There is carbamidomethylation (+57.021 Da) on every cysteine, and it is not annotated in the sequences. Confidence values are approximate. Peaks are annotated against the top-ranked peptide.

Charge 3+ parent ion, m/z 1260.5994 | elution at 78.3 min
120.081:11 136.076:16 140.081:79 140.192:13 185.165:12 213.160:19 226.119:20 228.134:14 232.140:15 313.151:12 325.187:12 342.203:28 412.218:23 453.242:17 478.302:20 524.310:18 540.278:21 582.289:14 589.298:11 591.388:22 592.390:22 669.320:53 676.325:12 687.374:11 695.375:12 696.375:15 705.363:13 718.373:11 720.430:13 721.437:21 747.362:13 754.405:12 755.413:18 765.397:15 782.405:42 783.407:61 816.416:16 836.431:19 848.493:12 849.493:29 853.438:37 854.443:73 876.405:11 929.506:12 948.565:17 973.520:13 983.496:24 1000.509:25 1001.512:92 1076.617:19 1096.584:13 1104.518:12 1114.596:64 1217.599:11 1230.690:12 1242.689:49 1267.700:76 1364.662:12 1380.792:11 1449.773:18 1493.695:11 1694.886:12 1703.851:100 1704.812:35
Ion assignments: imm. F (120.081) | imm. Y (136.076) | y2 (232.140) | y5 (589.298) | y7 (816.416) | y8 (929.506) | y11 (1267.700) | y12 (1380.792)
Candidates:
#1 LEDYAFLSDYGEKDEFGM[+15.9949]SWLPQLLVQLEDGR (prob. 60%)

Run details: Enzyme: trypsin. Instrument = Orbitrap Exploris 480; fragmentation = HCD.